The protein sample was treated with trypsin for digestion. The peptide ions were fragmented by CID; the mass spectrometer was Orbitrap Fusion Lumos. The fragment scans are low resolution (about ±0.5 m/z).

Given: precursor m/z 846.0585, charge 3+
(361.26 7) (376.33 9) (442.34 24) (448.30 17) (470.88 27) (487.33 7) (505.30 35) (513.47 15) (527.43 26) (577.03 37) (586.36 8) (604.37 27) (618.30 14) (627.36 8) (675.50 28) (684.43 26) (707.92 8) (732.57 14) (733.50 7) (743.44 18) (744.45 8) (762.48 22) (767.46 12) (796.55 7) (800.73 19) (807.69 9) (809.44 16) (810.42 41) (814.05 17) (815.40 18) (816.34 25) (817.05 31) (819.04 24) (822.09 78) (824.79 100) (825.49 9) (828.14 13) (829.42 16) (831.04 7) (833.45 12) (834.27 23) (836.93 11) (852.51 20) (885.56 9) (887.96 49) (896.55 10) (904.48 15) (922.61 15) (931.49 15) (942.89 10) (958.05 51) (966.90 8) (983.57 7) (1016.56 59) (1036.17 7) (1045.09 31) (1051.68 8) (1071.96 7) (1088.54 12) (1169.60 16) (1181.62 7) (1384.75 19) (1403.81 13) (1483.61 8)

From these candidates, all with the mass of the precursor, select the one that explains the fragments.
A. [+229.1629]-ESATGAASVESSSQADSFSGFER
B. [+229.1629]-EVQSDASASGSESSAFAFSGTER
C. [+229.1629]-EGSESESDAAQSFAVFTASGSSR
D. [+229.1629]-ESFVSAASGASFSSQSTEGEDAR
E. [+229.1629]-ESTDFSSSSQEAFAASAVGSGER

Candidate E. Series b and y, matched ions: 7 for A, 2 for B, 2 for C, 2 for D and 13 for E.

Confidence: near certain
Peak annotations:
| m/z | ion |
|---|---|
| 361.26 | y3 |
| 448.30 | y4 |
| 487.33 | y5-H2O |
| 505.30 | y5 |
| 586.36 | y6-H2O |
| 604.37 | y6 |
| 675.50 | y7 |
| 707.92 | b11^2 |
| 743.44 | b12^2 |
| 762.48 | y8 |
| 809.44 | b5 |
| 815.40 | y9-H2O |
| 817.05 | b13^2 |
| 833.45 | y9 |
| 852.51 | b14^2 |
| 887.96 | b15^2 |
| 896.55 | b6 |
| 904.48 | y10 |
| 922.61 | b16-H2O^2 |
| 931.49 | b16^2 |
| 958.05 | b17-H2O^2 |
| 966.90 | b17^2 |
| 983.57 | b7 |
| 1016.56 | b18^2 |
| 1036.17 | b19-H2O^2 |
| 1045.09 | b19^2 |
| 1051.68 | y11 |
| 1088.54 | b20^2 |
| 1181.62 | b22^2 |